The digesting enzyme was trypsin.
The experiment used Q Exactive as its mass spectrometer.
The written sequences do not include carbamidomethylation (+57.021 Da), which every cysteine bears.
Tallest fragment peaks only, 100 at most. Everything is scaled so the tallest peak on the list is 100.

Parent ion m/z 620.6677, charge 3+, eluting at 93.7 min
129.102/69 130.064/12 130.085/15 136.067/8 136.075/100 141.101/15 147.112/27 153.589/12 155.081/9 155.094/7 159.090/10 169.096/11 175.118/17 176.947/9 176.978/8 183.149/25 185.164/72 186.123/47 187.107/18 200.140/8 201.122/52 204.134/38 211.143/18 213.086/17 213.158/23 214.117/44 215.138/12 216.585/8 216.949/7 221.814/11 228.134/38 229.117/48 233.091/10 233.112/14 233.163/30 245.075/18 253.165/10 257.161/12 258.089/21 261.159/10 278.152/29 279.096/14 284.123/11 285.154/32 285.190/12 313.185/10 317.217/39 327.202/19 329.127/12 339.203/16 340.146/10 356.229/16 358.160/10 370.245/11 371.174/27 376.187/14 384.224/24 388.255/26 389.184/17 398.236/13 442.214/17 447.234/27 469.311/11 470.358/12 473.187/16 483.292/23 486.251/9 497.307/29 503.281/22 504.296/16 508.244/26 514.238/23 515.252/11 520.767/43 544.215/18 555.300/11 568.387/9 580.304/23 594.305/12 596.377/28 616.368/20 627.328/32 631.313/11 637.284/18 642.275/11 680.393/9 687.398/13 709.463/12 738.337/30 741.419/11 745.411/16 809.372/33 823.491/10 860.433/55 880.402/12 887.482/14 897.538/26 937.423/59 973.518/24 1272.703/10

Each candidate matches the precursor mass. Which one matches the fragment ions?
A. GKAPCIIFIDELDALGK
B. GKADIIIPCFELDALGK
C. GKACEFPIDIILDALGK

A

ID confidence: very high
What each peak is: 129.102 y1-H2O, 860.433 y8, 186.123 b2, 317.217 y3, 204.134 y2, 627.328 b6, 147.112 y1, 371.174 internal PCI, 388.255 y4, 973.518 y9, 514.238 b5, 503.281 y5, 616.368 y6, 187.107 y2-NH3, 442.214 internal APCI, 745.411 y7, 473.187 internal DELD, 130.085 y1-NH3, 887.482 b8, 376.187 internal FID, 329.127 internal APC, 257.161 b3, 169.096 b2-NH3, 370.245 y4-H2O, 358.160 internal IDE, 486.251 y5-NH3
Likely also present: IVGGVAVINVGAATETEMK (3+, m/z 620.33): 213.158 b2, 278.152 y2, 327.202 b4, 497.307 b6, 508.244 y4, 596.377 b7, 637.284 y5, 709.463 b8, 738.337 y6, 809.372 y7, 880.402 y8, 937.423 y9